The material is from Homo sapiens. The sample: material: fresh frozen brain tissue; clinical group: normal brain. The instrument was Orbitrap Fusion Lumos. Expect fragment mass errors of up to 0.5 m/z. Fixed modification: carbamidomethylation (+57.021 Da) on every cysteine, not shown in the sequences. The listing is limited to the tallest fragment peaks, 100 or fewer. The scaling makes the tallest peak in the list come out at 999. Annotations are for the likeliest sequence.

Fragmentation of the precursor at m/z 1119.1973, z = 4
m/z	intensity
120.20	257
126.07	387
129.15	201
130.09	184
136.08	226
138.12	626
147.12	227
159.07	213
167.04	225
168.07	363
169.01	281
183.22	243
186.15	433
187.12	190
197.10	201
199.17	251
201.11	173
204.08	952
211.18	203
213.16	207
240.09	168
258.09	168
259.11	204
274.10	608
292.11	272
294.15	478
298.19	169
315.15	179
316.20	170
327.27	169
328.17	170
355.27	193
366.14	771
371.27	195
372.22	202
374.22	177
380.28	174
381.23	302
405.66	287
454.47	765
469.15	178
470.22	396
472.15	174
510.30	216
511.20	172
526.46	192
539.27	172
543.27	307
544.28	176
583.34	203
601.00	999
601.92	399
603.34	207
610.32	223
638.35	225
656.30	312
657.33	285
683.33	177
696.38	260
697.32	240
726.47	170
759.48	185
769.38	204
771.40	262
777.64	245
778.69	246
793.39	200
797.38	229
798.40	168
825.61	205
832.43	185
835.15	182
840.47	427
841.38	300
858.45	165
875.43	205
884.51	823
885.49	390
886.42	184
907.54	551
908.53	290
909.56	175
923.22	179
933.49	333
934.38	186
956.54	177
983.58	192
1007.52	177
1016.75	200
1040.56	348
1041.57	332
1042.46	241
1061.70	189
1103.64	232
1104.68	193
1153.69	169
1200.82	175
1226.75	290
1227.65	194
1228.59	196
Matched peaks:
147.12 → y1
294.15 → y2
381.23 → y3
510.30 → y4
696.38 → y5
797.38 → y6
884.51 → y7
983.58 → y8
1040.56 → y9
1226.75 → y11
858.45 → b9
129.15 → y1-H2O
213.16 → b2-H2O
543.27 → b6-H2O
656.30 → b7-H2O
769.38 → b8-H2O
759.48 → a8
840.47 → b9-H2O or y16-H3PO4++
120.20 → imm F
159.07 → imm W
885.49 → y7 isotope
1227.65 → y11 isotope
Possible peptides:
  ETGTDGILAGS[Phospho]QEHDPGQGSSS[Phospho]PEQAGS[Phospho]PTEGEGVSTWESFK (prob. 55%)
  ETGTDGILAGS[Phospho]QEHDPGQGS[Phospho]SSPEQAGS[Phospho]PTEGEGVSTWESFK (prob. 15%)
  ETGTDGILAGS[Phospho]QEHDPGQGSS[Phospho]SPEQAGS[Phospho]PTEGEGVSTWESFK (prob. 15%)
  ETGTDGILAGS[Phospho]QEHDPGQGSSSPEQAGS[Phospho]PT[Phospho]EGEGVSTWESFK (prob. 5%)
Too few site-determining ions to place the modification firmly.
From protein: A-kinase anchor protein 12 (AKAP12, Q02952) | Protein positions: 722-763 | Measured neutral mass: 4472.760 Da